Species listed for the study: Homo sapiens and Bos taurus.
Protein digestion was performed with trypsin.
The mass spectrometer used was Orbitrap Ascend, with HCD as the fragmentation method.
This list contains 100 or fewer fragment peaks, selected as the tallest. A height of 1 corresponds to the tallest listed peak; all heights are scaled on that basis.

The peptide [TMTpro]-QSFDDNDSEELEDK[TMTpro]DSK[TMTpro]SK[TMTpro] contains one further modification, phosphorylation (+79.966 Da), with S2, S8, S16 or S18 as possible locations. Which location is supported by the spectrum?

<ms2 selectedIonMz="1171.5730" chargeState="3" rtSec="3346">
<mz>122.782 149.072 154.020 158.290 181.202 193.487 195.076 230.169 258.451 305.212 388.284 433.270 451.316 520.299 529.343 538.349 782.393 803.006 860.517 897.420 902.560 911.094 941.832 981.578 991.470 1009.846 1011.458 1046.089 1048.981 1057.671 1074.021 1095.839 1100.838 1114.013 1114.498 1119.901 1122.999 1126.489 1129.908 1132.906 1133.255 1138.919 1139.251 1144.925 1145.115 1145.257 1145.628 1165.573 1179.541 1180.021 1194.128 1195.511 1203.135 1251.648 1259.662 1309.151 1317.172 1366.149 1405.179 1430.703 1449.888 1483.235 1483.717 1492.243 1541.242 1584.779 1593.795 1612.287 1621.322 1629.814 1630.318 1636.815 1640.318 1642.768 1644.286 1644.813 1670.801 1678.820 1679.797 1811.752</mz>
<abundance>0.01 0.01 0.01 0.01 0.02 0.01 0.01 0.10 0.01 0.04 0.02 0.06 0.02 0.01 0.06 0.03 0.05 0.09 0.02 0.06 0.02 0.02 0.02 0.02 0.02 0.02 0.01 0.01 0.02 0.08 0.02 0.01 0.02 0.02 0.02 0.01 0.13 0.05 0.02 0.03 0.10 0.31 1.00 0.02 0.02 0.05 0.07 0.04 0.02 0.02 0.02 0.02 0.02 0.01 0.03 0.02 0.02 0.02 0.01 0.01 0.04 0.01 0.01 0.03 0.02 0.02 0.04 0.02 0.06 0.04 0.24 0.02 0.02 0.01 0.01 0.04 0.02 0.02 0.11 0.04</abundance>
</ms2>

What is seen for b4 at 782.393, b5 at 897.420 and b7 at 1126.489 fits S8 and does not fit S2. The assignment to S8 agrees with y4^2+ at 529.343, y6^2+ at 803.006 and y4 at 1057.671, while the assignment to S16 does not. The signal assigned to y4^2+ at 529.343, y6^2+ at 803.006 and y4 at 1057.671 is compatible with S8 and not with S18. Position of the modification: S8. Written out: [TMTpro]-QSFDDNDS[Phospho]EELEDK[TMTpro]DSK[TMTpro]SK[TMTpro].

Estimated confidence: 99%
Matched peaks: 305.212 whole tag, 433.270 b1, 451.316 y1, 520.299 b2, 529.343 y4^2+, 538.349 y2, 782.393 b4, 803.006 y6^2+, 860.517 y7^2+, 897.420 b5, 981.578 y9^2+, 1011.458 b6, 1046.089 y10^2+, 1057.671 y4, 1126.489 b7, 1138.919 precursor-H3PO4^3+, 1139.251 precursor-H3PO4^3+ iso1, 1165.573 precursor-H2O^3+, 1179.541 b15-H3PO4^2+, 1194.128 y12^2+, 1195.511 b8-H3PO4, 1259.662 y14-H3PO4^2+, 1317.172 y15-H3PO4^2+